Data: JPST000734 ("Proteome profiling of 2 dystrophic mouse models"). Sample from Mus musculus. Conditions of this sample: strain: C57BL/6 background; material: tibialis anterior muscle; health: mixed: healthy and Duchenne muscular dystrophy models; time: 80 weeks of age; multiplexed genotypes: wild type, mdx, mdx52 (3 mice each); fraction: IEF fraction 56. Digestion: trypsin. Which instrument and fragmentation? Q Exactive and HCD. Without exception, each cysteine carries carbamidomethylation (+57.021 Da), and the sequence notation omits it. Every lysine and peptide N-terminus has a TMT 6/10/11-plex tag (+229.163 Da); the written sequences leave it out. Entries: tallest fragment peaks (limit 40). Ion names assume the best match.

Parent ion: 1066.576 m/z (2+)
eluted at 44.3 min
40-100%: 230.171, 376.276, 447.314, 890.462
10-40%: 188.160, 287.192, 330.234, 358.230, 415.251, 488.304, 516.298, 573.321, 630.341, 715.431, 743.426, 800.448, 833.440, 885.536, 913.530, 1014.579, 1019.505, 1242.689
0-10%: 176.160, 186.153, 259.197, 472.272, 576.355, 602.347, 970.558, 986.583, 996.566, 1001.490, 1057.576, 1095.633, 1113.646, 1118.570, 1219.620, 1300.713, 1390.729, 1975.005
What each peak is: y1 (376.276), y2 (447.314), y3 (576.355), y5 (833.440), y6 (890.462), y7 (1019.505), y8 (1118.570), y9 (1219.620), b1 (287.192), b2 (358.230), b3 (415.251), b4 (516.298), b5 (573.321), b6 (630.341), b7 (743.426), b8 (800.448), b9 (913.530), b10 (1014.579), b11 (1113.646), b12 (1242.689), y7-H2O (1001.490), b10-H2O (996.566), b11-H2O (1095.633), a1 (259.197), a2 (330.234), a4 (488.304), a6 (602.347), a7 (715.431), a9 (885.536), a10 (986.583), precursor-H2O++ (1057.576), whole tag (230.171)
Proposed peptide: GAGTGGLGLTVEGPCEAK [almost certain, 99%]
Modifications: only the fixed ones
Calculated monoisotopic mass: 2131.1349 Da
Bonds covered: 16 of 17
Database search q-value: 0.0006